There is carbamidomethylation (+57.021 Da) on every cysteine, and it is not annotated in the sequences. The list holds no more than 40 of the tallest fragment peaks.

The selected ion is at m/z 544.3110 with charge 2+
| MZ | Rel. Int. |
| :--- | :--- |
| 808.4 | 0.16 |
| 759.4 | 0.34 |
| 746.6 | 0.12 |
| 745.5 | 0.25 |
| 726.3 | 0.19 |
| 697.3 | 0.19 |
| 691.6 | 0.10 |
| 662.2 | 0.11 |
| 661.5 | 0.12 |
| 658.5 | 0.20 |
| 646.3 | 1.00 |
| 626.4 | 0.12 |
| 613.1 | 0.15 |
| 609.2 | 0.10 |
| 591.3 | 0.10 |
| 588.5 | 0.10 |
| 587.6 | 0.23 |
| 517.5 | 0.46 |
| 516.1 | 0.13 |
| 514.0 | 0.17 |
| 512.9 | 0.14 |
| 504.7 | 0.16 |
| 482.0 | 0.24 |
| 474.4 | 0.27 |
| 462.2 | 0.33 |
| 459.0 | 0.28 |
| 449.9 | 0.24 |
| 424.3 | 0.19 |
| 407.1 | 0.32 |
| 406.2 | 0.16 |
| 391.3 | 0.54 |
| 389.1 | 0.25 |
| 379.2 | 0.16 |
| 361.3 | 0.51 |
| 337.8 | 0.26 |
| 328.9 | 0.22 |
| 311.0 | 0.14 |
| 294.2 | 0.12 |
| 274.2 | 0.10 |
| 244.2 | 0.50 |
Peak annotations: 244.2: y2, 391.3: y3, 462.2: y4, 646.3: y6, 759.4: y7, 328.9: b3, 697.3: b7, 311.0: b3-H2O, 609.2: b6-NH3
Peptide: (ac)-QGTILAAFPK, probability 0.85
Modifications: acetylation on the N-terminus
Formula: C51H82N12O14
Theoretical neutral mass: 1086.6073 Da
Bond coverage: 5 of 9
Protein match: Large ribosomal subunit protein uL24 (rplX, P0CI78)
Precursor neutral mass: 1086.607 Da

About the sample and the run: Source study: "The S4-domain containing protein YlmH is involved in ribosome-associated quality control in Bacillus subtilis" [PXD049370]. The sample analysed here came from Bacillus subtilis subsp. subtilis str. 168. The proteins underwent trypsin digestion. Analysis was carried out on Q Exactive Plus. Fragment masses are of low resolution, good to about 0.5 m/z.